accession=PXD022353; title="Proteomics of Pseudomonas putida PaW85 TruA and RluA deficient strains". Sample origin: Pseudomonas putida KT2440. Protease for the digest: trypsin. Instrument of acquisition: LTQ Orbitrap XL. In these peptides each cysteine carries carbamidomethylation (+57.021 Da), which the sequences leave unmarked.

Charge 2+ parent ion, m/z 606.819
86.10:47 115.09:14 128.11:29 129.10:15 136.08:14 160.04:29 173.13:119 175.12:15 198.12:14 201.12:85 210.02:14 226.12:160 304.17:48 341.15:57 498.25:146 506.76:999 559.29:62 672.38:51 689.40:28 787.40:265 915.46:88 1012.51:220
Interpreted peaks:
y1: 175.12
y5: 559.29
y6: 672.38
y7: 787.40
y8: 915.46
y9: 1012.51
y9++: 506.76
b2: 201.12
y9-NH3++: 498.25
a2: 173.13
int PQ-CO: 198.12
int PQ: 226.12
int PQD: 341.15
L/I immonium: 86.10
Possible sequences:
  VTPQDIQNAAR 99%
Theoretical neutral mass: 1211.6258 Da
Protein match: Processin peptidase (PP_5112, Q88CR8)
Location: 420-430
Order not shown by the fragments: V1-T2, Q7-A10